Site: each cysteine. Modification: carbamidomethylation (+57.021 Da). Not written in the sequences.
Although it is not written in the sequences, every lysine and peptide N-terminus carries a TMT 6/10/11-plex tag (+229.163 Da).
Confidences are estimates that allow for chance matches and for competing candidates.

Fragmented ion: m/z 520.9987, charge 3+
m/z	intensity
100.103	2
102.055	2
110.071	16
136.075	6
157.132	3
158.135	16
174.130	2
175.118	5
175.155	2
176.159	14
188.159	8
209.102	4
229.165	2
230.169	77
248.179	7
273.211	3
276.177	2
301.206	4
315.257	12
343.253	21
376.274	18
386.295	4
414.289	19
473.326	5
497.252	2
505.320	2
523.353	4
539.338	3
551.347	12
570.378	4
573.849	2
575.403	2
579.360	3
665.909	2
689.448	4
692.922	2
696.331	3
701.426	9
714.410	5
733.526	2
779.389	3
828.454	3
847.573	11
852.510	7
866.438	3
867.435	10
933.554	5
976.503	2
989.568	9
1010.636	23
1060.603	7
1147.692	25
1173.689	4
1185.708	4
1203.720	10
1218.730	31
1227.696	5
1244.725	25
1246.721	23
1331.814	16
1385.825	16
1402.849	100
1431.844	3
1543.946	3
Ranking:
  LAHYNKK	confident
PTMs: only the fixed ones
Stretches of unproven order: none
Interpreted peaks:
110.071 → imm H
136.075 → imm Y
230.169 → tag ion
276.177 → b3++
315.257 → a1
343.253 → b1
376.274 → y1
386.295 → a2
414.289 → b2
523.353 → a3
551.347 → b3
714.410 → b4
733.526 → y2
828.454 → b5
847.573 → y3
1010.636 → y4
1147.692 → y5
1185.708 → b6
1218.730 → y6

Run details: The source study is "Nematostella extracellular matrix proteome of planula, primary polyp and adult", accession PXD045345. Species sampled: Nematostella vectensis. Conditions of this sample: material: decellularized mesoglea (extracellular matrix). Proteolysis was carried out with trypsin. Note that the instrument was Q Exactive.